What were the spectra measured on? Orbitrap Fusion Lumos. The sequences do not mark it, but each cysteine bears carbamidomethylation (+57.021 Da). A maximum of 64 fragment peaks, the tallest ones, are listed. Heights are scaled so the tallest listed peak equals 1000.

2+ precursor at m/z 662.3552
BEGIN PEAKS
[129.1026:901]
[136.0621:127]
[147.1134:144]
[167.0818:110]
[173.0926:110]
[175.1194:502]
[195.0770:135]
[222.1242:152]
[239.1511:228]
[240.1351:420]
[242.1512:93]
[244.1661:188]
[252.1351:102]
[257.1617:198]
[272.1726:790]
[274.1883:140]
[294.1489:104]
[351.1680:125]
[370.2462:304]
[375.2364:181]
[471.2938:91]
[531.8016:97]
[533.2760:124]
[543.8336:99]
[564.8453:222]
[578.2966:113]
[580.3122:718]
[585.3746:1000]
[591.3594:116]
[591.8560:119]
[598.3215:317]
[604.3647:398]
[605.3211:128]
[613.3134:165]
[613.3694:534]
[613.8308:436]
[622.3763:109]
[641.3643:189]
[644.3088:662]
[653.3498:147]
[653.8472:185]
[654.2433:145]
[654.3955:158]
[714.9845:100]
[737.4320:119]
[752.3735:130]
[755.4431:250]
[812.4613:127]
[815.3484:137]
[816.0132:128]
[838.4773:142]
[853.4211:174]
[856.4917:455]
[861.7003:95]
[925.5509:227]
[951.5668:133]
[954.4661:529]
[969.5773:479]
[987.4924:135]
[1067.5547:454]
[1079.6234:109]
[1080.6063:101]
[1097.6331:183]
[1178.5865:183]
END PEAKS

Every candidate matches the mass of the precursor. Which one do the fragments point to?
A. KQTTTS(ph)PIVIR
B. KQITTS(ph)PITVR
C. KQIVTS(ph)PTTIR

KQITTS(ph)PITVR, candidate B. b and y ions matched: 4 for A, 11 for B and 6 for C.

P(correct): 99%
Peak identities: 175.12 y1 | 239.15 b2-H2O | 240.14 b2-NH3 | 242.15 QI internal | 257.16 b2 | 274.19 y2 | 370.25 b3 | 375.24 y3 | 471.29 b4 | 585.37 y5 | 613.37 prec-H3PO4^2 | 641.36 b6-H3PO4 | 653.35 prec-H2O^2 | 653.85 prec-NH3^2 | 654.40 y6-H3PO4 | 752.37 y6 | 755.44 y7-H3PO4 | 853.42 y7 | 856.49 y8-H3PO4 | 954.47 y8 | 969.58 y9-H3PO4 | 1067.55 y9 | 1097.63 y10-H3PO4 | 1178.59 y10-NH3